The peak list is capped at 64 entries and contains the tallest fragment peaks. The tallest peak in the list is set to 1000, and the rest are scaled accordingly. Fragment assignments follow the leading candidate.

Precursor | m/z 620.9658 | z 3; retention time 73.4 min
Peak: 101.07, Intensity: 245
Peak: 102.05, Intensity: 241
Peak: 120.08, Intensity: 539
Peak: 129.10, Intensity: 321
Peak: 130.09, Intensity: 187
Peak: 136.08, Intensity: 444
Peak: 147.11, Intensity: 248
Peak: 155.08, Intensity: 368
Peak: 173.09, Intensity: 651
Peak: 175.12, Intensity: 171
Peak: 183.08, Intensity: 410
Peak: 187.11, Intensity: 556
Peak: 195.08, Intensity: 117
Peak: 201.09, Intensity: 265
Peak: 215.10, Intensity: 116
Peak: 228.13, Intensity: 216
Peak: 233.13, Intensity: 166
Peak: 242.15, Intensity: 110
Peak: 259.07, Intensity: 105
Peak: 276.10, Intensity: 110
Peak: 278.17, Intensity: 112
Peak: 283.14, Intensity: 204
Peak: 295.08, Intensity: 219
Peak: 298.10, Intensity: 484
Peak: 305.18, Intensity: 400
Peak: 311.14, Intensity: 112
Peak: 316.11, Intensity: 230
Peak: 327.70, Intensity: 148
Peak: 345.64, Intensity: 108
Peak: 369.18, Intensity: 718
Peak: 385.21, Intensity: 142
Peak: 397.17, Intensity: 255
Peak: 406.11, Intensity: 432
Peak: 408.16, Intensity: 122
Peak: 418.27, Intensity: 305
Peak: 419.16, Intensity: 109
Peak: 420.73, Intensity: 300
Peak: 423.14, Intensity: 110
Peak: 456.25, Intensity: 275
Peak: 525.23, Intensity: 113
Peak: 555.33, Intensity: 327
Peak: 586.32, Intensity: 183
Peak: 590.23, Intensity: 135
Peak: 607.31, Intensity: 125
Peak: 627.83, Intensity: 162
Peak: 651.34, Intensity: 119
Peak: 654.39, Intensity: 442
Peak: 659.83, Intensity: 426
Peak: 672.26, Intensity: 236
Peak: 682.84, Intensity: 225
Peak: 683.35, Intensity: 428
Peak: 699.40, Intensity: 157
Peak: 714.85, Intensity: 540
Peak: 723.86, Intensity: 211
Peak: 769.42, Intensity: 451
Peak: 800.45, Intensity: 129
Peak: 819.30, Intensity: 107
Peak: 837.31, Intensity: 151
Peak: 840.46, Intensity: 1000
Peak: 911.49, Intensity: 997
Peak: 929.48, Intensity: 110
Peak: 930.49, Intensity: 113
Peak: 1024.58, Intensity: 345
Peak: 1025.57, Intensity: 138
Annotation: 147.11 [y_1 +K]; 305.18 [y_3 +GT]; 418.27 [y_4 +L]; 555.33 [y_5 +H]; 278.17 [y_5^2]; 654.39 [y_6 +V]; 327.70 [y_6^2]; 769.42 [y_7 +D]; 385.21 [y_7^2]; 840.46 [y_8 +A]; 420.73 [y_8^2]; 911.49 [y_9 +A]; 456.25 [y_9^2]; 1024.58 [y_10 +L]; 586.32 [y_11^2 +M[Oxidation]]; 659.83 [y_12^2 +M[Oxidation]]; 723.86 [y_13^2 +Q]; 201.09 [b_2 +EA]; 316.11 [b_3 +D]; 837.31 [b_7]; 129.10 [y_1-18]; 130.09 [y_1-17]; 627.83 [y_12-64^2]; 714.85 [y_13-18^2]; 183.08 [b_2-18]; 298.10 [b_3-18]; 397.17 [b_4-18]; 525.23 [b_5-18]; 672.26 [b_6-18]; 819.30 [b_7-18]; 102.05 [a_1]; 173.09 [a_2]; 187.11 [int DV-28]; 215.10 [int DV]; 228.13 [int VQ]; 276.10 [int QM[Oxidation]]; 295.08 [int M[Oxidation]M[Oxidation]]; 408.16 [int M[Oxidation]M[Oxidation]L]; 423.14 [int QM[Oxidation]M[Oxidation]]; 101.07 [Q immonium]
Candidate: EADVQM[Oxidation]M[Oxidation]LAADVHLGTK
Probability correct: 0.99
Could also be: -
Modifications: oxidation on M6 and oxidation on M7
Molecular formula: C77H129N21O28S2
Calculated mass: 1859.8757 Da
Error: -0.1 ppm
Explained intensity: 70%
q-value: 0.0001
Observed mass: 1859.876 Da

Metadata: This sample is of Marchantia polymorpha origin. Sample conditions: run type: fraction series; material: thallus with rhizoids; pooled conditions: Tak-1, Tak-2, Mpfer-1, Mpmri-1; extract: strong cation exchange fractionation; fraction: SCX fraction 5. Digestion enzyme: trypsin. How were the spectra acquired? On Q Exactive Plus, using HCD.